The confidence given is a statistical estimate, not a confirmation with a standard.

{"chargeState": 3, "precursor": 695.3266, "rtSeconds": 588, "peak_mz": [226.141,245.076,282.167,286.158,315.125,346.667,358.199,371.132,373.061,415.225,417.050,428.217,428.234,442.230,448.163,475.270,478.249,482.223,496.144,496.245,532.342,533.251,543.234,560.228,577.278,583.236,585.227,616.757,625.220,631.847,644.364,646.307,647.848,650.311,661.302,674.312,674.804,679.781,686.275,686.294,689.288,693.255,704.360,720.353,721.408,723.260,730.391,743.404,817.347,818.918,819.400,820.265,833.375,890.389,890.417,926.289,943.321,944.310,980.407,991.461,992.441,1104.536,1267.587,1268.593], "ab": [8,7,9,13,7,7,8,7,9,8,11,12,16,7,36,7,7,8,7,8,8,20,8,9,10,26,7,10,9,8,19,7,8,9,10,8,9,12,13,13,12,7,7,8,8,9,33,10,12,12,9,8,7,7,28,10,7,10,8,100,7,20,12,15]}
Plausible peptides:
#1 C(+57.02)TADLGAQYITC(+57.02)SPHYVK (confidence 0.90)
Modifications: carbamidomethylation on C1 and carbamidomethylation on C12 | Calculated mass: 2082.9503 Da | Precursor error: +3.7 ppm | Protein match: Renalase (Rnls, A7RDN6) | Residues: 54-71 | Species: Mus musculus | Neutral mass: 2082.958 Da | Order not fixed by the main ion series: C1-D4, L5-A7, S13-K18
Peak identities:
- 496.245: y8(2+)
- 689.288: b7
- 730.391: y6
- 817.347: b8
- 818.918: y14(2+)
- 890.417: y7
- 980.407: b9
- 991.461: y8
- 1104.536: y9

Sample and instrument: Sample: Mus musculus. Sample details: method: nanoLC-MS/MS, timsTOF Pro. Cleavage enzyme: trypsin.